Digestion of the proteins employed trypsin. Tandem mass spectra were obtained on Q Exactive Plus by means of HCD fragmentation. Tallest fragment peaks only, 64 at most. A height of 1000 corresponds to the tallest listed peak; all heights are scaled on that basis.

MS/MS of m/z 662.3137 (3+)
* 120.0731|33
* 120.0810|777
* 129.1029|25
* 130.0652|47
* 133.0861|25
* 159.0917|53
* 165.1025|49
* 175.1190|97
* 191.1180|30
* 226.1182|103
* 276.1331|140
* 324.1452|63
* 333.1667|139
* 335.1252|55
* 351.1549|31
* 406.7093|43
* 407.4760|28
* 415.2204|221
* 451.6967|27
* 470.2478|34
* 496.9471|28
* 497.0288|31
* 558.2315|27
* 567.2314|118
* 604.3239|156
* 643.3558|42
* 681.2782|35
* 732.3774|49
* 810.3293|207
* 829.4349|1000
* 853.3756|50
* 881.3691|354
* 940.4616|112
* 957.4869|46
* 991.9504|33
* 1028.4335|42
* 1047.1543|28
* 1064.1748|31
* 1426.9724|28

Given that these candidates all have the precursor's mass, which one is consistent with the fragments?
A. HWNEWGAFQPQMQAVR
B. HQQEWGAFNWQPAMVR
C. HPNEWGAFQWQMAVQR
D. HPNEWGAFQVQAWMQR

Candidate A, HWNEWGAFQPQMQAVR. Count of matched b and y ions: 11 for A, 1 for B, 3 for C and 1 for D.

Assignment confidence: confident, 99%
Labelled peaks:
m/z 175.1190: y1+
m/z 604.3239: y5+
m/z 732.3774: y6+
m/z 829.4349: y7+
m/z 415.2204: y7++
m/z 957.4869: y8+
m/z 324.1452: b2+
m/z 567.2314: b4+
m/z 810.3293: b6+
m/z 881.3691: b7+
m/z 1028.4335: b8+
m/z 406.7093: y7-NH3++
m/z 940.4616: y8-NH3+
m/z 853.3756: a7+
m/z 226.1182: int. QP
m/z 276.1331: int. FQ
m/z 120.0810: immonium F
m/z 159.0917: immonium W